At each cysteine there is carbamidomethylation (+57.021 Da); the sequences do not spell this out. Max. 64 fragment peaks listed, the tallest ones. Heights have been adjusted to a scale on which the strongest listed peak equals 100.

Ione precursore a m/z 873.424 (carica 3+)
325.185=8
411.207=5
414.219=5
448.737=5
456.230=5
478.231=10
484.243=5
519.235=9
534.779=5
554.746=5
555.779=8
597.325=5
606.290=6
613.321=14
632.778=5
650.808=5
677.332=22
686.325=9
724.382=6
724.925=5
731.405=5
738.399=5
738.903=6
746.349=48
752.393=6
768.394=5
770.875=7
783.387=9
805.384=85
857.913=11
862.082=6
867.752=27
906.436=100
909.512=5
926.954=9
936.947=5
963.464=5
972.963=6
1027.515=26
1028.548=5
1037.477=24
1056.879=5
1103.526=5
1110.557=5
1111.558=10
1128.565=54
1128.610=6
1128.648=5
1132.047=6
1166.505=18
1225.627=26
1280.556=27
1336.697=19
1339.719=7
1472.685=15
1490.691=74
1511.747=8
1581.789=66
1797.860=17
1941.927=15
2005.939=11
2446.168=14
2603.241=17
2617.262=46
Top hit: ATVTELHQFTPLNEMTGAAQMEAK
Estimated probability: 0.99
Close rivals: -
Modifications: none
Formula: C112H180N30O38S2
Theoretical neutral mass: 2617.2516 Da
Matched intensity: 66%
Backbone bonds with an ion: 13 of 23
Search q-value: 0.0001
Precursor neutral mass: 2617.250 Da
Assignments:
  906.436 y9
  805.384 y8
  1490.691 y14
  1581.789 b14
  1128.565 b10
  1280.556 y12
  867.752 precursor-NH3^3
  1225.627 b11
  1027.515 b9
  1037.477 y10
  677.332 y6
  1166.505 y11
  1941.927 b18
  1472.685 y14-H2O
  613.321 b11^2
  2446.168 y22
  478.231 y4
  519.235 y10^2
  926.954 b17-H2O^2
  325.185 internal PLN
  555.779 b10-H2O^2
  606.290 y5
  752.393 b7
  484.243 b5-H2O
  1110.557 b10-H2O
  597.325 b6-H2O

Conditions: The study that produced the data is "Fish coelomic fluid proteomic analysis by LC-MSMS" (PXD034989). The digest was prepared with trypsin. Note that the instrument was timsTOF Pro.